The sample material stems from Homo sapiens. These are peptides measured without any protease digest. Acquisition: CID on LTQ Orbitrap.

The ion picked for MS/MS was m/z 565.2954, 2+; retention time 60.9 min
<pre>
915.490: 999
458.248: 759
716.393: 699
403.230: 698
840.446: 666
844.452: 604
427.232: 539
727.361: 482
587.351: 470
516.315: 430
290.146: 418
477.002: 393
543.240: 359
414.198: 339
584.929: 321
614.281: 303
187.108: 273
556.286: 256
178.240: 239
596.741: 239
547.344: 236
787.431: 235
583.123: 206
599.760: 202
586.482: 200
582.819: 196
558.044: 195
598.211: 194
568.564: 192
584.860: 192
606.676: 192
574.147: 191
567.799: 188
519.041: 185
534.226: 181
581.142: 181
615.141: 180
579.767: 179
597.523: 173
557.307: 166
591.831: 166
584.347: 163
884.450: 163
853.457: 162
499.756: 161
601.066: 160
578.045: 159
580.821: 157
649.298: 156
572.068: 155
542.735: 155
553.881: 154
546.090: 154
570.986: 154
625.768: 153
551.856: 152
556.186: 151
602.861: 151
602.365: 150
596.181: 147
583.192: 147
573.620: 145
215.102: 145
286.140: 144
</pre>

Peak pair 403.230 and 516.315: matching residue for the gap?
Gap: 113.085 | Match: leucine or isoleucine (L/I) | Residue mass: 113.084

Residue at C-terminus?
Arginine, symbol R.

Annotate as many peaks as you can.
187.11 (a2); 215.10 (b2); 286.14 (b3); 290.15 (y2); 403.23 (y3); 414.20 (b5); 458.25 (y9++); 516.32 (y4); 543.24 (b6); 556.29 (precursor-H2O++); 587.35 (y5); 614.28 (b7); 716.39 (y6); 727.36 (b8); 787.43 (y7); 840.45 (b9); 844.45 (y8); 915.49 (y9)

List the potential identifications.
DVAGAEALLDR
Est. probability: 0.99

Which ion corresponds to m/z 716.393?
At m/z 716.393: y6, corresponding to the last 6 residues (EALLDR), charge 1+.

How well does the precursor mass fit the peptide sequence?
Compared with the calculated m/z (565.2960), the error amounts to -1.1 ppm.